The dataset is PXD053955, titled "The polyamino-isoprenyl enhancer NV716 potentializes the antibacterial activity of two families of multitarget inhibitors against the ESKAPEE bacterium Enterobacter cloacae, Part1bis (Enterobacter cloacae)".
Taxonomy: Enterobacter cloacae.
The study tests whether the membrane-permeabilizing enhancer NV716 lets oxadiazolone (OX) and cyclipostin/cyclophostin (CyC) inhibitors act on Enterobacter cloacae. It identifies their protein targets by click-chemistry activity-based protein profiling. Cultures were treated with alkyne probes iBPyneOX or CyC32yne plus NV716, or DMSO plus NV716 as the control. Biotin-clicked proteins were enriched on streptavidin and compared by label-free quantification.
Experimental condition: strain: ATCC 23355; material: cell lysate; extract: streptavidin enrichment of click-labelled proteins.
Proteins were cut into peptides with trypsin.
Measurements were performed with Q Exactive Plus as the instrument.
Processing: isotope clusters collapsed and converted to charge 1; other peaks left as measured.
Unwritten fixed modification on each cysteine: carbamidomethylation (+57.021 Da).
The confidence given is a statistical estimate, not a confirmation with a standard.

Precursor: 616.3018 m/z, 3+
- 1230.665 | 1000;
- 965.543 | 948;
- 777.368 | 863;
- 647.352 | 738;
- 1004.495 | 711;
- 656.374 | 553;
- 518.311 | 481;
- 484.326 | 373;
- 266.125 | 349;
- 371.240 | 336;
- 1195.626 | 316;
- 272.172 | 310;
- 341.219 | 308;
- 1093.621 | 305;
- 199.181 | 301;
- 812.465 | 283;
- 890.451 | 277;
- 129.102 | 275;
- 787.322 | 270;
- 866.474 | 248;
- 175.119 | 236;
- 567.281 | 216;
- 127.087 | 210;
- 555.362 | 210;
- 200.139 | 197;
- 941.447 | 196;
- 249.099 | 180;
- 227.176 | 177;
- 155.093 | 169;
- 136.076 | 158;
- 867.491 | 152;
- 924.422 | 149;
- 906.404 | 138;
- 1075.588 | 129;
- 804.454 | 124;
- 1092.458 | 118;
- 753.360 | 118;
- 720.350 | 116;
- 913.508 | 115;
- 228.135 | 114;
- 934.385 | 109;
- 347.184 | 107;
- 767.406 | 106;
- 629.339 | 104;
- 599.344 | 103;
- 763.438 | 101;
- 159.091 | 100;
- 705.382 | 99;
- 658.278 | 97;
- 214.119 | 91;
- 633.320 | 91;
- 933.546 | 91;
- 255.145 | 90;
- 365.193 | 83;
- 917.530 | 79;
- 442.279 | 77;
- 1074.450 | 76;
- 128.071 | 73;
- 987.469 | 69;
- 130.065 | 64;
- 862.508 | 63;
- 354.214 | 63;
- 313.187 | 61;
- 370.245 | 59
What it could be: {"QREEDEFTGVGDIPVR": "98%"}
Mods: none; Calculated monoisotopic mass: 1845.8857 Da; Matched intensity: 20%; Precursor neutral mass: 1845.884 Da; Order not fixed by the main ion series: Q1-D5, P14-V15
Ion assignments: y6 656.374, y4 484.326, y3 371.240, y8 812.465, b6 787.322, y1 175.119, a7 906.404, b9 1092.458, y9 913.508, b7 934.385, y5 599.344, b5 658.278, b9-H2O 1074.450, y3-NH3 354.214